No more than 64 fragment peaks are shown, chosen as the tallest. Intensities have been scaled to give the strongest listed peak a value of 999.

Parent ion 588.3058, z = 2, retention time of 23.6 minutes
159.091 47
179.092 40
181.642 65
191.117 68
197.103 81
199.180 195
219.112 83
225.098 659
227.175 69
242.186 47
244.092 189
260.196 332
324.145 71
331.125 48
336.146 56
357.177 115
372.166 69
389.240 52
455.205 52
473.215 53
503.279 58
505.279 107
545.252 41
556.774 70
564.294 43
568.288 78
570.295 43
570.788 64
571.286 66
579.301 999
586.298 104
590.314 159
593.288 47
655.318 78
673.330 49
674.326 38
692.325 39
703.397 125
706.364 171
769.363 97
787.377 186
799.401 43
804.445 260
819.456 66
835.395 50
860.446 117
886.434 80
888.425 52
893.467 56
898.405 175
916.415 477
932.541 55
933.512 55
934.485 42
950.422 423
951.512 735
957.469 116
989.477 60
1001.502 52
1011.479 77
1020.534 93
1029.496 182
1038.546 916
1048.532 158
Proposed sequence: HSFTLSNELK (99%)
Monoisotopic mass: 1174.5982 Da
Matched intensity: 69%
Backbone bonds with an ion: 9 of 9
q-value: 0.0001
Protein: Probable metalloreductase AIM14 (AIM14, P53109)
Residues: 515-524
Species: Saccharomyces cerevisiae
Stretches of unproven order: none
Annotated peaks:
159.091 47 ?
179.092 40 ?
181.642 65 ?
191.117 68 ?
197.103 81 a2
199.180 195 ?
219.112 83 ?
225.098 659 b2
227.175 69 ?
242.186 47 y2-H2O
244.092 189 ?
260.196 332 y2
324.145 71 ?
331.125 48 SNE internal
336.146 56 ?
357.177 115 ?
372.166 69 b3
389.240 52 y3
455.205 52 b4-H2O
473.215 53 b4
503.279 58 y4
505.279 107 ?
545.252 41 ?
556.774 70 ?
564.294 43 ?
568.288 78 b5-H2O
570.295 43 ?
570.788 64 ?
571.286 66 ?
579.301 999 precursor-H2O(2+)
586.298 104 b5
590.314 159 y5
593.288 47 ?
655.318 78 b6-H2O
673.330 49 b6
674.326 38 ?
692.325 39 ?
703.397 125 y6
706.364 171 ?
769.363 97 b7-H2O
787.377 186 b7
799.401 43 ?
804.445 260 y7
819.456 66 ?
835.395 50 ?
860.446 117 ?
886.434 80 ?
888.425 52 a8
893.467 56 ?
898.405 175 b8-H2O
916.415 477 b8
932.541 55 ?
933.512 55 y8-H2O
934.485 42 y8-NH3
950.422 423 ?
951.512 735 y8
957.469 116 ?
989.477 60 ?
1001.502 52 a9
1011.479 77 b9-H2O
1020.534 93 y9-H2O
1029.496 182 b9
1038.546 916 y9
1048.532 158 ?
Probably mixed in: DQLIISSSANK/2 at m/z 588.32, with b2 244.09, b3 357.18, y6 593.29, y8 819.46, y9 932.54

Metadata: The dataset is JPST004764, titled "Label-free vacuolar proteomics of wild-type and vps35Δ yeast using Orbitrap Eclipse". Species sampled: Saccharomyces cerevisiae. The study asks which proteins, especially retromer cargoes, accumulate in the vacuole when the retromer subunit Vps35 is missing. Vacuoles were isolated from wild-type and vps35 deletion budding yeast grown to stationary phase and compared by label-free proteomics. Vacuole isolation from stationary-phase cells; digestion with the Preomics iST kit; label-free DDA on an Orbitrap Eclipse with FAIMS (-45/-65 V); Proteome Discoverer search against UniProt yeast, 1% FDR. Recorded for this sample: strain: BY4741; material: isolated vacuoles; genotype: vps35 deletion; time: stationary phase. Digested with trypsin. MS instrument: Orbitrap Eclipse | fragmentation: HCD.